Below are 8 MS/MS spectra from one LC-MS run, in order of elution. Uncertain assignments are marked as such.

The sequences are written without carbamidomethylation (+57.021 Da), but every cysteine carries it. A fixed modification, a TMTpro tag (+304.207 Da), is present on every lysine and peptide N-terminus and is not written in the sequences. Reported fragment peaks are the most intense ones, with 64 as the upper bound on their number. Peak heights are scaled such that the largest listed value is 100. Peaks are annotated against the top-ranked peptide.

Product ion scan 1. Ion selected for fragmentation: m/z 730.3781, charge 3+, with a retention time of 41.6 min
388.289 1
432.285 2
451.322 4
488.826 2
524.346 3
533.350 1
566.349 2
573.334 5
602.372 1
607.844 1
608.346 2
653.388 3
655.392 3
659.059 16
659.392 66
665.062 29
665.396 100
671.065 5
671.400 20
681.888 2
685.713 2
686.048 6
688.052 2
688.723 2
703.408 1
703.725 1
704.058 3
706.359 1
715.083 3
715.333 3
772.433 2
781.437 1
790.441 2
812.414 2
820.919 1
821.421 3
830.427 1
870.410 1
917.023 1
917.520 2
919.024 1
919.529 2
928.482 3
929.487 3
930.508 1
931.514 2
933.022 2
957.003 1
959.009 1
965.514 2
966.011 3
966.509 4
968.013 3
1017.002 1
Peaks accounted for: 451.322 (y1) | 566.349 (y2) | 703.408 (y3) | 790.441 (y4) | 573.334 (b5^2+) | 772.433 (y4-18) | 432.285 (b3-98^2+) | 488.826 (b4-98^2+) | 524.346 (b5-98^2+) | 607.844 (b6-98^2+) | 820.919 (b10-98^2+) | 608.346 (b6-98^2+ iso1)
Matches:
  KGS(ph)IAS(ph)SSHDK, uncertain, 55%
  KGS(ph)IASS(ph)SHDK, outside chance, 25%
  KGS(ph)IASSS(ph)HDK, outside chance, 10%

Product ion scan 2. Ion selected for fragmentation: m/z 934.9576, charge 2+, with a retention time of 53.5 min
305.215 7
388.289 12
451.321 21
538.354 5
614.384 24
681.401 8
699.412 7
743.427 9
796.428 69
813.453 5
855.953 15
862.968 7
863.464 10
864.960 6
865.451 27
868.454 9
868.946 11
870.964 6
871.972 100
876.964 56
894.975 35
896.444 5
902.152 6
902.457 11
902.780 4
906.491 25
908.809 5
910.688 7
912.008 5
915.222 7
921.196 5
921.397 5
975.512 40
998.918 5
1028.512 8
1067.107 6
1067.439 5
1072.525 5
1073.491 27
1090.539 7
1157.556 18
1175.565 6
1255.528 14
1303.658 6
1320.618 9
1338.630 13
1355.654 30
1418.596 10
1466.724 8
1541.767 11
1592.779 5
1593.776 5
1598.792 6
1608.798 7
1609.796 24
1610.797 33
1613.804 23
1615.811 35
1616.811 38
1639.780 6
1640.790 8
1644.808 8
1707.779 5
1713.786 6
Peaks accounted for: 451.321 (y1) | 614.384 (y2) | 743.427 (y3) | 906.491 (y4) | 1073.491 (y5) | 681.401 (b3) | 796.428 (b4) | 1255.528 (b7) | 1418.596 (b8) | 975.512 (y5-98) | 1090.539 (y6-98) | 1303.658 (y8-98) | 865.451 (b5-98) | 1028.512 (b6-98) | 1157.556 (b7-98) | 1320.618 (b8-98) | 305.215 (intact tag)
Matches:
  YGRDS(ph)YEYK, secure, 99%
Matched intensity: 34%

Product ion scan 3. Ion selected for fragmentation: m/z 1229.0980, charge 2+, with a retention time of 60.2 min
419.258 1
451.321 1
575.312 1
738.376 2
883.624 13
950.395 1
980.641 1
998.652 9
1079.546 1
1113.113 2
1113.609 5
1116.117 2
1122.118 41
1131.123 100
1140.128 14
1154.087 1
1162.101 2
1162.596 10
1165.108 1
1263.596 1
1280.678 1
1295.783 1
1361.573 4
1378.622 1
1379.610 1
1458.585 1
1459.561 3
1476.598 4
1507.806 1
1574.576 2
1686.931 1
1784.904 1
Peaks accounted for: 451.321 (y1) | 883.624 (y2) | 998.652 (y3) | 1280.678 (y5) | 1507.806 (y7) | 1784.904 (y9) | 419.258 (b1) | 950.395 (b5) | 1459.561 (b9) | 1574.576 (b10) | 980.641 (y3-18) | 1295.783 (y6-98) | 1686.931 (y9-98) | 575.312 (b3-98) | 738.376 (b4-98) | 1079.546 (b7-98) | 1361.573 (b9-98) | 1476.598 (b10-98)
Matches:
  NSS(ph)YNNLS(ph)DDKK, uncertain, 55%
  NS(ph)SYNNLS(ph)DDKK, uncertain, 40%

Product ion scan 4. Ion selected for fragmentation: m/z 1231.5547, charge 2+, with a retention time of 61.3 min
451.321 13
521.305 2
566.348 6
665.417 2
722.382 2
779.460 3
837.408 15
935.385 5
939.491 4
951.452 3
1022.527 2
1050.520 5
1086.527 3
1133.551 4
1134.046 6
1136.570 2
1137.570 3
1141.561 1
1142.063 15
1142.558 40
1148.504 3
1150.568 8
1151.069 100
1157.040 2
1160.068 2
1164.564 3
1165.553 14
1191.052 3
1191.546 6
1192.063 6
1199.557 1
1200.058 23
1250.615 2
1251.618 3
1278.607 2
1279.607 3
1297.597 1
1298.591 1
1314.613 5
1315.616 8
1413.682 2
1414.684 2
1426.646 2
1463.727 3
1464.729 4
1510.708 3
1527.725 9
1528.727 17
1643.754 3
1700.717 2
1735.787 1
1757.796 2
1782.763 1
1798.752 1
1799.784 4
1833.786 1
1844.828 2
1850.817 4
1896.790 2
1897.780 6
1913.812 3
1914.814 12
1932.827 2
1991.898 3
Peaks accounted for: 451.321 (y1) | 566.348 (y2) | 665.417 (y3) | 779.460 (y4) | 939.491 (y5) | 1086.527 (y6) | 1314.613 (y8) | 1413.682 (y9) | 1527.725 (y10) | 935.385 (b5) | 1148.504 (b7) | 1022.527 (y6-64) | 1136.570 (y7-64) | 1250.615 (y8-64) | 1297.597 (y8-17) | 1463.727 (y10-64) | 1510.708 (y10-17) | 521.305 (b2-98) | 722.382 (b4-98) | 837.408 (b5-98) | 951.452 (b6-98) | 1050.520 (b7-98) | 1164.564 (b8-98) | 1278.607 (b9-98) | 1913.812 (b14-98) | 1199.557 (prec-64^2+) | 1251.618 (y8-64 iso1) | 1279.607 (b9-98 iso1) | 1298.591 (y8-17 iso1) | 1315.616 (y8 iso1) | 1414.684 (y9 iso1) | 1464.729 (y10-64 iso1)
Matches:
  S(ph)FSNDNVNNM(ox)CNVDK, uncertain, 60%
  SFS(ph)NDNVNNM(ox)CNVDK, outside chance, 35%

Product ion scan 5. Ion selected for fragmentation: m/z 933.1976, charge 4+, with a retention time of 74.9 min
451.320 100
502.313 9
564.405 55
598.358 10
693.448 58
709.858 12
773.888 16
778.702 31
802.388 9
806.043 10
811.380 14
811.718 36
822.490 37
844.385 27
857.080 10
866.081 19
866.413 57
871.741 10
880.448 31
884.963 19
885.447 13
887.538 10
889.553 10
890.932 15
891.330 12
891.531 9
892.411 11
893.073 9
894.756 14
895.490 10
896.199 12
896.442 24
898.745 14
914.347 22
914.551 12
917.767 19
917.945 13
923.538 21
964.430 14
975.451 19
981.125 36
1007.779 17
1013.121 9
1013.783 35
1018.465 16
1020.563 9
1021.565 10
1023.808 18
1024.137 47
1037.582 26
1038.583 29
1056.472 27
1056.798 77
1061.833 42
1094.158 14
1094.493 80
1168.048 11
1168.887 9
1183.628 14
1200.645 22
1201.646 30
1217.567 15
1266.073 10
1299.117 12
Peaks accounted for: 451.320 (y1) | 564.405 (y2) | 693.448 (y3) | 822.490 (y4) | 923.538 (y5) | 1037.582 (y6) | 1200.645 (y7) | 502.313 (b3^2+) | 1094.493 (b12^2+) | 1013.121 (b19^3+) | 1020.563 (y6-17) | 1183.628 (y7-17) | 1021.565 (y6-17 iso1) | 1038.583 (y6 iso1) | 1201.646 (y7 iso1)
Matches:
  KEHSNECFT(ph)HNDNEVYNTEELK, uncertain, 45%
  KEHS(ph)NECFTHNDNEVYNTEELK, uncertain, 45%

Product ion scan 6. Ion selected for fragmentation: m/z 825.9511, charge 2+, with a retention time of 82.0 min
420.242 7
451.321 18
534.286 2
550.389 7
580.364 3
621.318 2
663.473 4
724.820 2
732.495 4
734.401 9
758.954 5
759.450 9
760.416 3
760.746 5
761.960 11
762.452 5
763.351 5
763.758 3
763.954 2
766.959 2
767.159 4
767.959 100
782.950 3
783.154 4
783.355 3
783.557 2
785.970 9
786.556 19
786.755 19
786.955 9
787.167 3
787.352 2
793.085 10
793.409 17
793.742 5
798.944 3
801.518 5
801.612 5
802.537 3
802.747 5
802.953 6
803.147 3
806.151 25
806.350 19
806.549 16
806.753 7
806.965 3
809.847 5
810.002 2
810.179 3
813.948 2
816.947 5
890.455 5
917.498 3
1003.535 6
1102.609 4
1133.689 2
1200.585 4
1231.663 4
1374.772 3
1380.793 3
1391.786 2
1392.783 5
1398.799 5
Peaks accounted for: 451.321 (y1) | 550.389 (y2) | 663.473 (y3) | 917.498 (y5) | 1231.663 (y8) | 420.242 (b1) | 534.286 (b2) | 621.318 (b3) | 734.401 (b4) | 1200.585 (b8) | 732.495 (y4-98) | 1133.689 (y8-98) | 890.455 (b6-98) | 1003.535 (b7-98) | 1102.609 (b8-98) | 816.947 (prec-18^2+)
Matches:
  DNSISS(ph)IVK, probable, 85%
  DNSIS(ph)SIVK, outside chance, 15%
Matched intensity: 18%

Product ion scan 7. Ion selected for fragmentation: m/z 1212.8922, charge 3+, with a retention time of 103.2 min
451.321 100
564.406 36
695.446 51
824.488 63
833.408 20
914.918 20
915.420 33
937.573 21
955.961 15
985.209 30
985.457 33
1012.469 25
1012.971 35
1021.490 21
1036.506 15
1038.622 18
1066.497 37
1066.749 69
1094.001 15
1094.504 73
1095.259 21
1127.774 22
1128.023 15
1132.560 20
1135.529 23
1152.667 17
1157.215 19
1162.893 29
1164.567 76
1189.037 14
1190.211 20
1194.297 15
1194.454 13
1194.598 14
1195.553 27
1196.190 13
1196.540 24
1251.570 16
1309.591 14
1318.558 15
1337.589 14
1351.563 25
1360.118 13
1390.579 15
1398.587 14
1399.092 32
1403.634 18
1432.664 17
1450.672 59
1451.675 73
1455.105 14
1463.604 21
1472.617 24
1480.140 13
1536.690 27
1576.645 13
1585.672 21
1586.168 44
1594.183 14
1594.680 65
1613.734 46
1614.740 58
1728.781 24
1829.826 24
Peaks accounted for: 451.321 (y1) | 564.406 (y2) | 695.446 (y3) | 824.488 (y4) | 937.573 (y5) | 1038.622 (y6) | 1152.667 (y7) | 1012.469 (y15^2+) | 1094.001 (y16^2+) | 1251.570 (y19^2+) | 833.408 (b5) | 1021.490 (b7) | 1135.529 (b8) | 1337.589 (b10) | 1450.672 (b11) | 1613.734 (b12) | 1432.664 (b11-18) | 1309.591 (a10) | 1012.971 (y15^2+ iso1) | 1451.675 (b11 iso1) | 1614.740 (b12 iso1)
Matches:
  GNQNDSTNDSIYNTSSNNSS(ph)NTLEMLK, uncertain, 40%
  GNQNDSTNDSIYNTSSNNS(ph)SNTLEMLK, outside chance, 30%
  GNQNDSTNDSIYNTSS(ph)NNSSNTLEMLK, outside chance, 15%
  GNQNDSTNDSIYNTS(ph)SNNSSNTLEMLK, outside chance, 10%

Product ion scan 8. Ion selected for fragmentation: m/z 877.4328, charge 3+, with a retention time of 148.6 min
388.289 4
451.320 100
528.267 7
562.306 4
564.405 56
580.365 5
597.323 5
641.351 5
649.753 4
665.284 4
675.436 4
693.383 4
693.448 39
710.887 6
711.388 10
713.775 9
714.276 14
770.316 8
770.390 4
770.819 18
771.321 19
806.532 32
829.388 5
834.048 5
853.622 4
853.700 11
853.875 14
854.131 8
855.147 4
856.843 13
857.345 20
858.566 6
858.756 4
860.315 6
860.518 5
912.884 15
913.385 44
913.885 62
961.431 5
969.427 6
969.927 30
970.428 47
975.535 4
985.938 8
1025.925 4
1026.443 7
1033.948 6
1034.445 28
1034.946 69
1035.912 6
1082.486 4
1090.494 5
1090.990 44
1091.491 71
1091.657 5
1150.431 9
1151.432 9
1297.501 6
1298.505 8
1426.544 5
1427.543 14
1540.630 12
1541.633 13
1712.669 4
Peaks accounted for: 451.320 (y1) | 564.405 (y2) | 693.448 (y3) | 806.532 (y4) | 1091.657 (y7) | 1150.431 (b7) | 1297.501 (b8) | 1426.544 (b9) | 675.436 (y3-18) | 1151.432 (b7 iso1) | 1298.505 (b8 iso1)
Matches:
  M(ox)TGS(ph)DEEFEIGDILEIK, favoured, 80%
  M(ox)T(ph)GSDEEFEIGDILEIK, outside chance, 20%

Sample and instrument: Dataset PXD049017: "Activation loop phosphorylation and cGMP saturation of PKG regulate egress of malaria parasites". Species sampled: Plasmodium falciparum 3D7. Recorded for this sample: strain: 3D7; material: schizonts; treatment: compound 2 for 2 h then washout for 15 min; extract: phosphopeptides (SMOAC TiO2 and Fe-NTA), high pH reversed-phase fraction; tmt mix: PKG-GFP control, pkg T695A and pkg T695E lines (rapamycin treated), 3 biological x 2 technical replicates; fraction: 4. Proteolytic enzyme: trypsin. Instrument = Orbitrap Eclipse; fragmentation = CID.